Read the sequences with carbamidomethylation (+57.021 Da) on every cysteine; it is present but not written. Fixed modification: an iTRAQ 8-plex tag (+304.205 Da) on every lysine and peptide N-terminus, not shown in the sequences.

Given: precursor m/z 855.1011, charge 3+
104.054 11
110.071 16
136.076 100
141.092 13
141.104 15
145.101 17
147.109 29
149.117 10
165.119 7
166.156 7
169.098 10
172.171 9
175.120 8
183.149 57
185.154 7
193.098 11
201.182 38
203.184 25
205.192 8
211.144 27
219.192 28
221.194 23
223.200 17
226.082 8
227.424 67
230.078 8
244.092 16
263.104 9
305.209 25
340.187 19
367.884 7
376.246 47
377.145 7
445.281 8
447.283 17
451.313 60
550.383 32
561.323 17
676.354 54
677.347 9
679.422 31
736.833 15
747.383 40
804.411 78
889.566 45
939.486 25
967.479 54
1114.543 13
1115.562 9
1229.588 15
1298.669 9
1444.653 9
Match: AANDAGYFDNEMAPIEVK (0.99)
Modified residues: only the fixed ones
Monoisotopic mass: 2562.2886 Da
Precursor error: -2.8 ppm
Explained intensity: 64%
Backbone bonds with an ion: 13 of 17
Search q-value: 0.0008
Neutral mass: 2562.281 Da
Interpreted peaks:
ion	m/z
M immonium	104.054
Y immonium	136.076
int(AP)	169.098
int(PI-CO)	183.149
int(PI)	211.144
int(NE-H2O)	226.082
int(ND)	230.078
int(NE)	244.092
tag ion	305.209
int(PIE)	340.187
b1	376.246
int(FDN)	377.145
y5^2	445.281
b2	447.283
y1	451.313
y2	550.383
b3	561.323
b4	676.354
y3	679.422
b5	747.383
b6	804.411
y5	889.566
b7	967.479
b8	1114.543
b9	1229.588

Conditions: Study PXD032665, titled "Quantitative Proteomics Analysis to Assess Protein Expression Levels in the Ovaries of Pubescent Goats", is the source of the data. Organism: Capra hircus. Sample conditions: strain: Anhui white goat; material: ovary; itraq mix: prepubertal and pubertal ovaries. Digestion of the proteins employed trypsin. Measured on Q Exactive HF.